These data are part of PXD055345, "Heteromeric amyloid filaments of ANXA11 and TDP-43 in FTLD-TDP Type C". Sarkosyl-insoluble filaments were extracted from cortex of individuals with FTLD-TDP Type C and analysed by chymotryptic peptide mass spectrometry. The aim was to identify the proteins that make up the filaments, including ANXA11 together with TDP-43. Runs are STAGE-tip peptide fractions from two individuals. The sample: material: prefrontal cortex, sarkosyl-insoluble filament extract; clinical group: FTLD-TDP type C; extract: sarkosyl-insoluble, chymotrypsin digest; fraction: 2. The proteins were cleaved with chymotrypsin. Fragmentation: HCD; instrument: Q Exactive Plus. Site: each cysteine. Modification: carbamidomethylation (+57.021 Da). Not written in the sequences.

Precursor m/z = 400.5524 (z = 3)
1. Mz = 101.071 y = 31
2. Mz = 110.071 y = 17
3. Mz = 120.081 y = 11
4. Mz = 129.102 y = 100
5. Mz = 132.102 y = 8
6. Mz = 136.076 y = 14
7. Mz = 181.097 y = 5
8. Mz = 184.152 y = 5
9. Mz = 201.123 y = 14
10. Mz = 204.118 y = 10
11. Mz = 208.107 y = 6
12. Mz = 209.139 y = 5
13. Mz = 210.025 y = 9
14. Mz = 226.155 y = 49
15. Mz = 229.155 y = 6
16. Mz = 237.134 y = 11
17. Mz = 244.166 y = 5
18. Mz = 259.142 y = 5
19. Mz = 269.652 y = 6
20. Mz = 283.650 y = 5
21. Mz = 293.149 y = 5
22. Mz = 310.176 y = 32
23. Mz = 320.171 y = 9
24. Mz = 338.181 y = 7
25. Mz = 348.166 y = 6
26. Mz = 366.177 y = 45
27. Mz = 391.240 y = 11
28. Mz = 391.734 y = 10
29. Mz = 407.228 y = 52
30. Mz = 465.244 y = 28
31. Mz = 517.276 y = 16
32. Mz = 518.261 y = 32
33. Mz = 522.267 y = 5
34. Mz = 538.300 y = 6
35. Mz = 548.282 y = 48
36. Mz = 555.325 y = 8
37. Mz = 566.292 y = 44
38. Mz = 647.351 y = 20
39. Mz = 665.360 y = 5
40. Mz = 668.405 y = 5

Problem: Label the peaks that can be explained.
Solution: {"310.176": "y2 +KY", "407.228": "y3 +P", "204.118": "y3 2+", "366.177": "b3 +DIH", "465.244": "b4 +V", "566.292": "b5 +T", "283.650": "b5 2+", "665.360": "b6 +V", "293.149": "y2-NH3", "517.276": "y4-H2O", "518.261": "y4-NH3", "348.166": "b3-H2O", "548.282": "b5-H2O", "647.351": "b6-H2O", "201.123": "a2", "338.181": "a3", "538.300": "a5", "209.139": "int. HV-CO", "226.155": "int. PK", "237.134": "int. HV", "101.071": "Q immonium", "110.071": "H immonium", "136.076": "Y immonium"}

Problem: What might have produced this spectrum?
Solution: DIHVTVQPKY [near certain, 99%]

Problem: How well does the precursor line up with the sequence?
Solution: The m/z calculates to 400.5522, so the error is +0.6 ppm.

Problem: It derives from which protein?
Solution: Acyl-coenzyme A diphosphatase NUDT19 (NUDT19, A8MXV4), residues 351 to 360.